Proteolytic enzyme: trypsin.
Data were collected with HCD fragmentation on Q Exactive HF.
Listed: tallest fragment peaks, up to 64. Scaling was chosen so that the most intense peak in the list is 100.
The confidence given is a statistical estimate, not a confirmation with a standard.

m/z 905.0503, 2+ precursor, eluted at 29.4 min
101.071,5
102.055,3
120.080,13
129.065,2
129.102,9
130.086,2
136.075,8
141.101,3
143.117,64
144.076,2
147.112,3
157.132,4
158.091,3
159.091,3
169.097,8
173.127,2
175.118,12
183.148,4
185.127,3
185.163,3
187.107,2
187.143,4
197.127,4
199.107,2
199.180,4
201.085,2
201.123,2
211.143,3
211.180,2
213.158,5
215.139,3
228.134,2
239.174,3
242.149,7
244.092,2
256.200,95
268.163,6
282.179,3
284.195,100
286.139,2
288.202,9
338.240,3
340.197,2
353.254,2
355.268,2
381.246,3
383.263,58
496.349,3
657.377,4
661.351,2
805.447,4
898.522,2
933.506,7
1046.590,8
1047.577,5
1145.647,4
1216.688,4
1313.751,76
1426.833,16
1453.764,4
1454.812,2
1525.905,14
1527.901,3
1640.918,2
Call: (cam)-LLVLPAVLQQFIELR - medium, 70%
Neutral mass: 1808.086 Da
Peaks accounted for: Imm-Q (101.07) | Imm-E (102.06) | Imm-F (120.08) | int(PA-CO) (141.10) | a1 (143.12) | y1-NH3 (158.09) | int(PA) (169.10) | y1 (175.12) | int(LP-CO) (183.15) | int(LV-CO) (185.16) | int(LP) (211.14) | int(LV) (213.16) | int(LQ) (242.15) | a2 (256.20) | int(PAV) (268.16) | int(LPA) (282.18) | b2 (284.20) | y2 (288.20) | a3 (355.27) | int(VLPA) (381.25) | b3 (383.26) | b4 (496.35) | y11(2+) (657.38) | y6 (805.45) | y7 (933.51) | y8 (1046.59) | y9 (1145.65) | y10 (1216.69) | y11 (1313.75) | y12 (1426.83) | y13 (1525.91)